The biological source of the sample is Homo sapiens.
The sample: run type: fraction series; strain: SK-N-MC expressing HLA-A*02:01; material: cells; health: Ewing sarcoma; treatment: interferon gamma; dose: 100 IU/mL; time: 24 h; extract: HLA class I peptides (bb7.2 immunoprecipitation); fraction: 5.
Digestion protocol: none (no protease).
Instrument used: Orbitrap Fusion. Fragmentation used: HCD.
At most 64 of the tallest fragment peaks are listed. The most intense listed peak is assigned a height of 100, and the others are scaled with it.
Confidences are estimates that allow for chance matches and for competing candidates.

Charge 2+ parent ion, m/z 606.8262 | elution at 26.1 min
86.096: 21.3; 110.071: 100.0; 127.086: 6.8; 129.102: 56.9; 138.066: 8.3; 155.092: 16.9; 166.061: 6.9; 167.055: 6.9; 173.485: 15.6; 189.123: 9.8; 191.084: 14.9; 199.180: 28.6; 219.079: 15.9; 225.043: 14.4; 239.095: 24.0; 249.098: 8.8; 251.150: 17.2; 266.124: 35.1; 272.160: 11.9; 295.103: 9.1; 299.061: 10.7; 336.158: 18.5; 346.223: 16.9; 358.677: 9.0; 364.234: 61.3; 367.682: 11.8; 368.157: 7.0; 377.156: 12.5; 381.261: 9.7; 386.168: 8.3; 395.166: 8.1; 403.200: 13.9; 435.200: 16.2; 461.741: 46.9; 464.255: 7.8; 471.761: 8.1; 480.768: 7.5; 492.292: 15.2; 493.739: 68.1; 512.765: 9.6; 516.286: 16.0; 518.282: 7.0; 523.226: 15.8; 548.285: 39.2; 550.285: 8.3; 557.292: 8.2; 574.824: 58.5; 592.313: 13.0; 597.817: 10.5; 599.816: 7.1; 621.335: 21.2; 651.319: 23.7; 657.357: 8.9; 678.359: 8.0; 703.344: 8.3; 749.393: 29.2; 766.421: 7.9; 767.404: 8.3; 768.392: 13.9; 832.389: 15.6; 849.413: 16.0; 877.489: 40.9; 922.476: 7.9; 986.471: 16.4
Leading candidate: LLHQEGAKM(ox)AV (99%)
Mods: oxidation on M9
Molecular formula: C52H89N15O16S
Backbone bonds with an ion: 10 of 10
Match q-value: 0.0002
Protein: Catenin beta-1 (CTNNB1, P35222)
Residues: 263-273
Species: Homo sapiens
Matched peaks: L/I immonium = 86.10 | H immonium = 110.07 | y2+ = 189.12 | M(ox)A-CO internal = 191.08 | a2+ = 199.18 | M(ox)A internal = 219.08 | LH internal = 251.15 | HQ internal = 266.12 | y3-CH4SO+ = 272.16 | y3+ = 336.16 | b3-H2O+ = 346.22 | b3+ = 364.23 | HQE-H2O internal = 377.16 | QEGA internal = 386.17 | HQE internal = 395.17 | y9-CH4SO++ = 461.74 | y4+ = 464.26 | b4+ = 492.29 | y9++ = 493.74 | b9++ = 512.77 | y10-CH4SO++ = 518.28 | b10++ = 548.29 | y10++ = 550.29 | parent-CH4SO++ = 574.82 | y6+ = 592.31 | parent-H2O++ = 597.82 | b5+ = 621.34 | y7-CH4SO+ = 657.36 | b6+ = 678.36 | y7-H2O+ = 703.34 | b7+ = 749.39 | y8-NH3+ = 832.39 | y8+ = 849.41 | b8+ = 877.49 | y9-CH4SO+ = 922.48 | y9+ = 986.47